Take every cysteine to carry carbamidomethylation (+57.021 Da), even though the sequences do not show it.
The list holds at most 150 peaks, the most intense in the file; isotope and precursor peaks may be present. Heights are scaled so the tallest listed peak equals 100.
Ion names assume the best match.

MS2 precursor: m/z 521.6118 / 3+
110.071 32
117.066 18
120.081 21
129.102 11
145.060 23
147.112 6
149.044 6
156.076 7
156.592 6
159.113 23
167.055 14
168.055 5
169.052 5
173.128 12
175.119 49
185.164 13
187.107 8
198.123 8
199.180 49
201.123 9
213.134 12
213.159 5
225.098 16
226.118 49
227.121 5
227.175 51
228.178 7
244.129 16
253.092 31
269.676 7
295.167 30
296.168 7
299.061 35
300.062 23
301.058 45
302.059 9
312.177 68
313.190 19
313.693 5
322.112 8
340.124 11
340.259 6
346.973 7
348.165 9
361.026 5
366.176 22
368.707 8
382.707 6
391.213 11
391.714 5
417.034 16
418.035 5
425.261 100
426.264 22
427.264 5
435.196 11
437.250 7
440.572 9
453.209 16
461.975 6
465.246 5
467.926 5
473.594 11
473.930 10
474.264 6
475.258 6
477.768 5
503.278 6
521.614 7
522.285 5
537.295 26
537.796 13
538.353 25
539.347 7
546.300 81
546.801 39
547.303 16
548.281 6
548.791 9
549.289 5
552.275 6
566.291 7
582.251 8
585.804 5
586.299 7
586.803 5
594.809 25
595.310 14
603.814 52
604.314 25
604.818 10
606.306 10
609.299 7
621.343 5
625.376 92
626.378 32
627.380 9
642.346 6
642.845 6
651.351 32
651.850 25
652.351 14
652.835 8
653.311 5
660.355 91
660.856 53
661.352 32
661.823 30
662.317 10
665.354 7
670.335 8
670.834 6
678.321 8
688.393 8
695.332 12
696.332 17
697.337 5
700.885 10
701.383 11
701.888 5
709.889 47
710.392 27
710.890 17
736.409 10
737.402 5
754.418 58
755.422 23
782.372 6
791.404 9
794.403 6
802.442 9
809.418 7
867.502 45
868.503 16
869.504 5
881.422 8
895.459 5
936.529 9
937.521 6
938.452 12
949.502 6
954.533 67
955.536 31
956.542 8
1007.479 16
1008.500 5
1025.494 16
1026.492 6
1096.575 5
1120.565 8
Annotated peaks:
175.119	y1
312.177	y2
156.592	y2^2
425.261	y3
213.134	y3^2
269.676	y4^2
625.376	y5
313.190	y5^2
754.418	y6
867.502	y7
954.533	y8
477.768	y8^2
546.300	y9^2
603.814	y10^2
660.355	y11^2
440.572	y11^3
709.889	y12^2
473.594	y12^3
145.060	b2
244.129	b3
609.299	b6
696.332	b7
809.418	b8
938.452	b9
1025.494	b10
736.409	y6-H2O
368.707	y6-H2O^2
936.529	y8-H2O
537.295	y9-H2O^2
594.809	y10-H2O^2
651.351	y11-H2O^2
700.885	y12-H2O^2
701.383	y12-NH3^2
226.118	b3-H2O
678.321	b7-H2O
791.404	b8-H2O
1007.479	b10-H2O
1120.565	b11-H2O
117.066	a2
521.614	parent^3
159.113	int(SV-CO)
173.128	int(SL-CO)
185.164	int(VL-CO)
187.107	int(SV)
199.180	int(LI-CO)
201.123	int(SL)
213.159	int(VL)
225.098	int(HS)
227.175	int(LI)
253.092	int(DH)
322.112	int(DHS-H2O)
340.124	int(DHS)
366.176	int(LDH)
453.209	int(LDHS)
465.246	int(VLDH)
110.071	imm(H)
227.121	b3-H2O+i
228.178	int(LI)+i
313.693	y5^2+i
426.264	y3+i
427.264	y3+2i
473.930	y12^3+i
474.264	y12^3+2i
537.796	y9-H2O^2+i
546.801	y9^2+i
547.303	y9^2+2i
595.310	y10-H2O^2+i
604.314	y10^2+i
604.818	y10^2+2i
626.378	y5+i
627.380	y5+2i
651.850	y11-H2O^2+i
652.351	y11-H2O^2+2i
660.856	y11^2+i
661.352	y11^2+2i
697.337	b7+i
701.888	y12-NH3^2+i
710.392	y12^2+i
710.890	y12^2+2i
755.422	y6+i
868.503	y7+i
869.504	y7+2i
955.536	y8+i
956.542	y8+2i
1026.492	b10+i
Assignment: GSVLDHSLESLIHR
Posterior probability: 99%
Formula: C67H111N21O22
Mass error: -4.9 ppm
Intensity explained: 76%
Bonds covered: 12 of 13
Species: Homo sapiens

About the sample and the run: The sample was prepared from Homo sapiens. Tandem mass spectra were obtained by HCD.